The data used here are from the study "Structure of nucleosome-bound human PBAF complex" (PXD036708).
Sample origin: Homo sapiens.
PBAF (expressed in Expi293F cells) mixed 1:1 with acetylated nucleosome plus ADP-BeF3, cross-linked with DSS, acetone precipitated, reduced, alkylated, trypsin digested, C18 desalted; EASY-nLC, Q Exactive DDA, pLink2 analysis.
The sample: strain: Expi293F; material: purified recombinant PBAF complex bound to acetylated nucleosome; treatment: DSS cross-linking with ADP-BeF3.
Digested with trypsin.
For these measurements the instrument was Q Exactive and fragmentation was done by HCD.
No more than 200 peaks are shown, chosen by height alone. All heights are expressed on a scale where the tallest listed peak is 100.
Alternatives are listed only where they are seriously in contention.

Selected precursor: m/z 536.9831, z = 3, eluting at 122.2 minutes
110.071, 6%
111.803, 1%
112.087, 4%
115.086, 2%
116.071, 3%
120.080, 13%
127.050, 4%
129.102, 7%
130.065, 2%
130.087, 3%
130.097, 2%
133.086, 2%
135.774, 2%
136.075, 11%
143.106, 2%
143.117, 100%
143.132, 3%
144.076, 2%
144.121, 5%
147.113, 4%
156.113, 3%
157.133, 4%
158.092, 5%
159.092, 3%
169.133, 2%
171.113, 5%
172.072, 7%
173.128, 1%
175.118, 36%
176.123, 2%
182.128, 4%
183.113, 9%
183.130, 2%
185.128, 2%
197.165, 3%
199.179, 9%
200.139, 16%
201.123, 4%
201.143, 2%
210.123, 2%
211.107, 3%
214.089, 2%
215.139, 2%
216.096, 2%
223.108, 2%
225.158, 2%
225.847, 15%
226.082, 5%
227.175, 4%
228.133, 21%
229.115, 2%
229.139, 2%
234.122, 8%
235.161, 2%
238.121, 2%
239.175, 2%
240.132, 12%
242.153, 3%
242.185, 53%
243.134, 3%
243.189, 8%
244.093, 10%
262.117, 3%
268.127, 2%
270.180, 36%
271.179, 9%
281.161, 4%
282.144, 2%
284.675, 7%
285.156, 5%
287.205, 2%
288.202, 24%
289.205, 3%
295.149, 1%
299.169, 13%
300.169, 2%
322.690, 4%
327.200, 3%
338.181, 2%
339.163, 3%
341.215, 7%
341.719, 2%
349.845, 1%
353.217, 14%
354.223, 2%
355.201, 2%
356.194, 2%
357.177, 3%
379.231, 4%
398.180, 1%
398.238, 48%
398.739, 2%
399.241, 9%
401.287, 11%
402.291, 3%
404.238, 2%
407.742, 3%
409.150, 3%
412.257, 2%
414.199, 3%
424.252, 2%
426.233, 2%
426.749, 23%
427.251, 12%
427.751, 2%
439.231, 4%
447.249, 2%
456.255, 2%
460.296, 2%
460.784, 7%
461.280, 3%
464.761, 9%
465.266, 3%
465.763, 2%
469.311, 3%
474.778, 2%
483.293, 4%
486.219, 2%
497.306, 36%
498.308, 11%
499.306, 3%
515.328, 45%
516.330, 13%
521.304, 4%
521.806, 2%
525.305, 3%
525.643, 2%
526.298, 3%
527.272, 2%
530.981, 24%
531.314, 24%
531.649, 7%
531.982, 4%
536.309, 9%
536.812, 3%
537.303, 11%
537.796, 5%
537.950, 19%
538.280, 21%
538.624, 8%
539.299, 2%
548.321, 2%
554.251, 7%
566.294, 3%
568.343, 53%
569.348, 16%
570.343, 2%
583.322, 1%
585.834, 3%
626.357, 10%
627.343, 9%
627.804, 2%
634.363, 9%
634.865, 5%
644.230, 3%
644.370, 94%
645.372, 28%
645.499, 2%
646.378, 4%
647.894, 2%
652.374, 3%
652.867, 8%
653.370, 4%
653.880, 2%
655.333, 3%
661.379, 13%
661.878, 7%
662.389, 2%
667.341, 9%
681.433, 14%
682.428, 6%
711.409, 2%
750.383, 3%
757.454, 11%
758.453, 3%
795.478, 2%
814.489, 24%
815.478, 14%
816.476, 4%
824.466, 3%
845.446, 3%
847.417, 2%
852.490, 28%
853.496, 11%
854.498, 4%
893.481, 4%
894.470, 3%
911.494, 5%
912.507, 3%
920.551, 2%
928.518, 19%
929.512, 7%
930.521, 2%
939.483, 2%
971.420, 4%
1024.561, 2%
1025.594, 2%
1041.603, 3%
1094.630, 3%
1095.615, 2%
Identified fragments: 112.087: immonium R-NH3, 143.117: a1, 144.076: int NG-CO, 144.121: a1 isotope, 157.133: int AL-CO, 158.092: y1-NH3, 171.113: b1, 172.072: int NG, 175.118: y1, 176.123: y1 isotope, 185.128: int AL, 199.179: int IL-CO, 200.139: int VQ-CO, 201.143: int VQ-CO isotope, 215.139: int LE-CO, 216.096: int EN-CO, 226.082: int EN-H2O, 227.175: int IL, 228.133: int VQ, 229.139: int VQ isotope, 242.185: a2, 243.134: int LE, 243.189: a2 isotope, 244.093: int EN, 270.180: b2, 271.179: y2-NH3, 285.156: int LNG, 288.202: y2, 289.205: y2 isotope, 299.169: int QVA, 322.690: y5^2, 327.200: int VQV, 339.163: int LEN-H2O, 341.215: int NIL, 356.194: int ALNG, 357.177: int LEN, 379.231: y6^2, 398.238: b3, 399.241: b3 isotope, 401.287: y3, 402.291: y3 isotope, 407.742: y7^2, 414.199: int NGLE, 464.761: y8^2, 465.266: y8^2 isotope, 465.763: y8^2 2nd isotope, 469.311: a4, 497.306: b4, 498.308: b4 isotope, 515.328: y4, 516.330: y4 isotope, 521.304: y9^2, 521.806: y9^2 isotope, 530.981: parent-H2O^3, 531.314: parent-H2O^3 isotope, 531.649: parent-H2O^3 2nd isotope, 531.982: parent-H2O^3 3rd isotope, 568.343: b5, 569.348: b5 isotope, 626.357: y5-H2O, 627.343: y5-NH3, 644.370: y5, 645.372: y5 isotope, 646.378: y5 2nd isotope, 661.379: y12-H2O^2, 661.878: y12-H2O^2 isotope, 681.433: b6, 711.409: y13-NH3^2, 757.454: y6, 758.453: y6 isotope, 852.490: b8, 853.496: b8 isotope, 854.498: b8 2nd isotope, 911.494: y8-NH3, 928.518: y8, 1041.603: y9, 1095.615: y10-NH3
Assignment: [+57.0215]-IVQVALNGLENILR
Assignment confidence: high, 90%
Modified residues: carbamidomethylation on the N-terminus
Molecular formula: C71H125N21O21
Precursor error: -5.2 ppm
Precursor neutral mass: 1607.927 Da
Order not fixed by the main ion series: none